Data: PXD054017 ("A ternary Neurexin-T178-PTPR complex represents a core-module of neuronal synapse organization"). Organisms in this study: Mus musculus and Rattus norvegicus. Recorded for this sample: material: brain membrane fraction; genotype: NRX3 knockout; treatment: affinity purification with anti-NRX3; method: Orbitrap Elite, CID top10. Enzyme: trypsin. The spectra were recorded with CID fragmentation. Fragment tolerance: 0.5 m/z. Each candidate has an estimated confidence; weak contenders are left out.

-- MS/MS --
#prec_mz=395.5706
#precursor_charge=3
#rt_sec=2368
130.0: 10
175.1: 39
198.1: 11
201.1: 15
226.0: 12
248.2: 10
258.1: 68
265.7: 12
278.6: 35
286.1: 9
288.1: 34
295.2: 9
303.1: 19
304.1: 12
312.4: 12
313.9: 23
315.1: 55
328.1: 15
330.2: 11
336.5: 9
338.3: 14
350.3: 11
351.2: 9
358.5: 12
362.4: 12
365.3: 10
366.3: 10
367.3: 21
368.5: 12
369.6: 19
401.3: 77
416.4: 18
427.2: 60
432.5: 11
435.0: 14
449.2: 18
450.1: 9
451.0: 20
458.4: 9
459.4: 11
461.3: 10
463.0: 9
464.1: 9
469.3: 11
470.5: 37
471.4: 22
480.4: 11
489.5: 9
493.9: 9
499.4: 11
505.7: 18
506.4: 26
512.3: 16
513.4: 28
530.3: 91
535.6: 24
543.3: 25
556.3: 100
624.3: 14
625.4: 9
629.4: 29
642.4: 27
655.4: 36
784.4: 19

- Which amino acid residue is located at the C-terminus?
  Arginine, R.

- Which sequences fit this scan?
  1. KGQLEVEIIR | 0.99

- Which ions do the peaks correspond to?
  b5 = 556.3 | y4 = 530.3 | y3 = 401.3 | b4 = 427.2 | y5^2+ = 315.1 | y1 = 175.1 | b6 = 655.4 | b5^2+ = 278.6 | y2 = 288.1 | y5 = 629.4 | b7 = 784.4 | b8^2+ = 449.2 | b6^2+ = 328.1 | a3 = 286.1

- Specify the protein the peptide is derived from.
  Regulating synaptic membrane exocytosis protein 2 (Rims2, Q9EQZ7, Mus musculus), residues 1388 to 1397 (shared; other genes: 1).